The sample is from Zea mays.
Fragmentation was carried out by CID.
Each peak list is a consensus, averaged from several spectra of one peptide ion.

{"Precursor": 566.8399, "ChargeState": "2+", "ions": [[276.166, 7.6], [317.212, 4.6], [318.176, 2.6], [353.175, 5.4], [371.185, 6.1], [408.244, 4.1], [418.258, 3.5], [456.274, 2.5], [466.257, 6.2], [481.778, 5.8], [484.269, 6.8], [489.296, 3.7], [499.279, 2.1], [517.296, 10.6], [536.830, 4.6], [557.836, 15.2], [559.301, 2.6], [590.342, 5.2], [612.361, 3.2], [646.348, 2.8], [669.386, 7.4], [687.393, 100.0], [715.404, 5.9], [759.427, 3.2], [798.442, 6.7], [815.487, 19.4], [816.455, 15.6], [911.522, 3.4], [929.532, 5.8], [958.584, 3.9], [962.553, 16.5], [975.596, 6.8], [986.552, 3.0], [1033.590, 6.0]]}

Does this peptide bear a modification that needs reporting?
No, nothing to report.

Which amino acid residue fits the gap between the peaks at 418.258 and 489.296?
The separation is 71.038, consistent with alanine (A) at residue mass 71.037.

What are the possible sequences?
VAFKPTATIGK (prob. 99%)

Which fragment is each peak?
317.212 = y(3), 418.258 = y(4), 489.296 = y(5), 590.342 = y(6), 687.393 = y(7), 815.487 = y(8), 408.244 = y(8) 2+, 962.553 = y(9), 481.778 = y(9) 2+, 1033.590 = y(10), 517.296 = y(10) 2+, 318.176 = b(3), 715.404 = b(7), 816.455 = b(8), 929.532 = b(9), 986.552 = b(10), 669.386 = y(7)-H2O, 798.442 = b(8)-H2O, 911.522 = b(9)-H2O, 276.166 = int. FK, 371.185 = int. PTAT, 484.269 = int. PTATI

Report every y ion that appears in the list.
y3, y4, y5, y6, y7, y8, y9 and y10.